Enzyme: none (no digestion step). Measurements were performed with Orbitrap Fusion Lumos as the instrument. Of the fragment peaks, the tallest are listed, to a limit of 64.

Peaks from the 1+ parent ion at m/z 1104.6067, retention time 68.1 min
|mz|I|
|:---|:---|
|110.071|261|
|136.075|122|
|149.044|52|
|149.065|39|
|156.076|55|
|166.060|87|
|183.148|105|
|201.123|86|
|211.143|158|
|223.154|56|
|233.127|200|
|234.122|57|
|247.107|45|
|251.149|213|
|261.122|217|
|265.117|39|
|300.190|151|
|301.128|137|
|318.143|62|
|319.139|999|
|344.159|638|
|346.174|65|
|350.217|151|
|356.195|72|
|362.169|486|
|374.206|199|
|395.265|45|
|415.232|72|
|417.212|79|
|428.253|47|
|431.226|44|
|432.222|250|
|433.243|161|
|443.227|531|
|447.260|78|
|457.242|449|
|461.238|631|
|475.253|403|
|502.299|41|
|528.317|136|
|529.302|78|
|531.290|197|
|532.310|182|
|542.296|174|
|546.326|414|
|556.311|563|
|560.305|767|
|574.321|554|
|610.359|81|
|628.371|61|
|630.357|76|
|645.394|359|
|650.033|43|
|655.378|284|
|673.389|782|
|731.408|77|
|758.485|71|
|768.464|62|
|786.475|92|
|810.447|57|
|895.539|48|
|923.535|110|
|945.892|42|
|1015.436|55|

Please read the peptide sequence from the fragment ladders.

Precursor neutral mass is 1103.599 Da (m/z 1104.6067, charge state 1+).

y series, C-terminal end first, starting from the mass of water plus a proton (19.018):
y2 319.139: +300.121 = tentatively H + Y, or N + W, order unknown
y3 432.222: +113.083 = L/I
y4 531.290: +99.068 = V
y5 630.357: +99.067 = V
y6 731.408: +101.051 = T
Remainder from the last y ion to MH+: 373.20 = residues not identified by this step

b series, read from the N-terminus, beginning at a proton (1.007):
b2 211.143: +210.136 = tentatively L/I + P, order unknown
b3 374.206: +163.063 = Y
b4 475.253: +101.047 = T
b5 574.321: +99.068 = V
b6 673.389: +99.068 = V
b7 786.475: +113.086 = L/I
b8 923.535: +137.060 = H
MH+ minus water minus the last b ion: 163.06 = Y

That gives (210.136 Da)YTVVLHY; these steps do not settle the rest. L stands for leucine or isoleucine, which have the same mass.

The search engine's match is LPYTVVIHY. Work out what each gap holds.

210.136 Da is LP, whose residues add up to 210.137.
The peptide's calculated mass is 1103.602 Da.

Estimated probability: 0.99
Peak assignments: imm(H) at 110.071; imm(Y) at 136.075; a2 at 183.148; internal-TV at 201.123; b2 at 211.143; internal-IH-CO at 223.154; internal-PY-CO at 233.127; internal-YT-H2O at 247.107; internal-IH at 251.149; internal-PY at 261.122; internal-YT at 265.117; internal-TVV at 300.190; y2-H2O at 301.128; y2 at 319.139; internal-PYT-H2O at 344.159; internal-VIH at 350.217; internal-PYT at 362.169; b3 at 374.206; y3 at 432.222; a4 at 447.260; b4-H2O at 457.242; internal-PYTV at 461.238; b4 at 475.253; y4 at 531.290; a5 at 546.326; b5-H2O at 556.311; internal-PYTVV at 560.305; b5 at 574.321; y5 at 630.357; a6 at 645.394; b6-H2O at 655.378; b6 at 673.389; y6 at 731.408; b7-H2O at 768.464; b7 at 786.475; a8 at 895.539; b8 at 923.535